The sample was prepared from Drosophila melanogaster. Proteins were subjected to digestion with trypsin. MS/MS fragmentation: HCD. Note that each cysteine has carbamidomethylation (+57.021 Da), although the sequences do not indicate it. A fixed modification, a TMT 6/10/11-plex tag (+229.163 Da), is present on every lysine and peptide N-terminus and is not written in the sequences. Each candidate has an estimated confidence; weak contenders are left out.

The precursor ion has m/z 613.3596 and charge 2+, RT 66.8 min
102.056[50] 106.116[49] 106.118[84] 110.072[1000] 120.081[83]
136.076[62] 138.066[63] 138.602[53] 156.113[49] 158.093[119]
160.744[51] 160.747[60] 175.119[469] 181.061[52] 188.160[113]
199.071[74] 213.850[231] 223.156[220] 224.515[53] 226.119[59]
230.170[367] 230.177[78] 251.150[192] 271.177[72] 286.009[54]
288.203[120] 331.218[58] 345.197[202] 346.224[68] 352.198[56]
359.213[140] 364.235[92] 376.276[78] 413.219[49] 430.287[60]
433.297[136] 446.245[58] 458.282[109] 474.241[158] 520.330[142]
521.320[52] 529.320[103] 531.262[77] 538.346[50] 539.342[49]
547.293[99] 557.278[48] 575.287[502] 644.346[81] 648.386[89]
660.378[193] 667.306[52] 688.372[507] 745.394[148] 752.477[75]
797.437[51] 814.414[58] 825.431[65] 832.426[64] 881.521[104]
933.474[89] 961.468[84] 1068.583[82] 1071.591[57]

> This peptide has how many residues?
The peptide is 8 residues long.

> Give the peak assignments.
{"175.119": "y1 +R", "288.203": "y2 +L", "538.346": "y4 +HI", "752.477": "y6 +TI", "881.521": "y7 +E", "345.197": "b1 +D", "474.241": "b2 +E", "575.287": "b3 +T", "688.372": "b4 +I", "825.431": "b5 +H", "413.219": "b5++", "158.093": "y1-NH3", "271.177": "y2-NH3", "521.320": "y4-NH3", "557.278": "b3-H2O", "446.245": "a2", "547.293": "a3", "660.378": "a4", "797.437": "a5", "223.156": "int IH-CO", "251.150": "int IH", "352.198": "int TIH", "364.235": "int IHI", "102.056": "immonium E", "110.072": "immonium H", "230.170": "intact tag"}

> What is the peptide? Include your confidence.
1. DETIHILR (prob. 0.99)

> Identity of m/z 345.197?
Peak at m/z 345.197, assigned b1: the first residue (D), charge 1+.

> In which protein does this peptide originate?
tRNA (cytosine(34)-C(5))-methyltransferase (Nsun2, Q9W4M9), residues 662 to 669.

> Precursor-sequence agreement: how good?
Error in ppm: +1.4 (calculated m/z 613.3587).

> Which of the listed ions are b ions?
b1, b2, b3, b4 and b5.